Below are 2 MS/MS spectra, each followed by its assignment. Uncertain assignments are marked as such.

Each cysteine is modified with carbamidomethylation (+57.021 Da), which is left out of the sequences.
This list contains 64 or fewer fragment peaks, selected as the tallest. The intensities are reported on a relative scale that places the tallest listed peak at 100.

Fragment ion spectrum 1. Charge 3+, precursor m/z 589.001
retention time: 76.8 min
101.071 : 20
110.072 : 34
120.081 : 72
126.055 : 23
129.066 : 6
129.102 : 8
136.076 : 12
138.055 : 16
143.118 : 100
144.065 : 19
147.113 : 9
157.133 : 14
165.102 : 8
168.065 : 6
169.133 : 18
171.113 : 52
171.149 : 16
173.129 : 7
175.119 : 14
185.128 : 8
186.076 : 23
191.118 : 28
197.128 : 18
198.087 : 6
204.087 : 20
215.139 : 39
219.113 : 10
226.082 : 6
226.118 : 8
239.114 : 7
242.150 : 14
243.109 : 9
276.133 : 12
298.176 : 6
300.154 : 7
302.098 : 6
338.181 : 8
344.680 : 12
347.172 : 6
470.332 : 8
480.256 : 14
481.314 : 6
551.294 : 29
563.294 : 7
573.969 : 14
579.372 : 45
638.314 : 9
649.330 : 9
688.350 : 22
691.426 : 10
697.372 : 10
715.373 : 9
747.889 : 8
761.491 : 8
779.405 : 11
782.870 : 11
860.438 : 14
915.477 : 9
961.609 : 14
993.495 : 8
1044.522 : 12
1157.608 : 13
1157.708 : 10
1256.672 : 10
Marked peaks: no ion series assigned
Sequence: unknown

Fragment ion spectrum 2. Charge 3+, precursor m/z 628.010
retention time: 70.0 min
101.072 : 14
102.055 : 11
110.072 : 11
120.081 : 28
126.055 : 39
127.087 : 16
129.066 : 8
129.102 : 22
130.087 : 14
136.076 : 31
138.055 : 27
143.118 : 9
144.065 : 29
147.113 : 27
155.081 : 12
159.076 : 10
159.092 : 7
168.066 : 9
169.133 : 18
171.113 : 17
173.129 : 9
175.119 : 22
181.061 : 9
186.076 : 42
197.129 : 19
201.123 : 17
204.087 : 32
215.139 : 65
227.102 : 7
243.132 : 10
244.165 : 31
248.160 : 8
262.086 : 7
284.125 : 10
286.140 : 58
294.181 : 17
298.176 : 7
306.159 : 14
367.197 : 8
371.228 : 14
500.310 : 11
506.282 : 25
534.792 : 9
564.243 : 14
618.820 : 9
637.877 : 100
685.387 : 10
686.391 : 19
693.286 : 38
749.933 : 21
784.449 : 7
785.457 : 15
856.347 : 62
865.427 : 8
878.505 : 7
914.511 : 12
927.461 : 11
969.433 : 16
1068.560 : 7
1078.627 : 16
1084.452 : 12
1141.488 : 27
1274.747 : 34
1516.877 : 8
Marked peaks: {"y1": 147.113, "y2": 248.160, "y7": 878.505, "y9": 1078.627, "y11": 1274.747, "y11^2": 637.877, "b2": 243.132, "y1-H2O": 129.102, "y1-NH3": 130.087, "a1": 102.055, "a2": 215.139, "ox HexNAc fragment": 138.055, "ox HexNAc fragment": 144.065, "ox HexNAc-2H2O": 168.066, "ox HexNAc-H2O": 186.076, "ox HexNAc": 204.087, "Y0": 1516.877, "internal PVT": 298.176, "Imm-Y": 136.076}
Sequence: EIPVTVYRPTLTK + O-linked sugar of composition HexNAc1Hex1 (+365.132 Da) (site open)
Chance of being right: 90%

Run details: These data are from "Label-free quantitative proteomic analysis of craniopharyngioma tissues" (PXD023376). The sample originates from Homo sapiens. Label-free proteomic comparison of the two craniopharyngioma subtypes, adamantinomatous (ACP) and papillary (PCP), using frozen tumor tissue. Six ACP and six PCP tumors were each analysed by single-run LC-MS/MS to find subtype-associated protein changes. Recorded for this sample: material: tumor tissue; clinical group: adamantinomatous craniopharyngioma. Digestion protease: trypsin. Acquisition: HCD on Q Exactive Plus.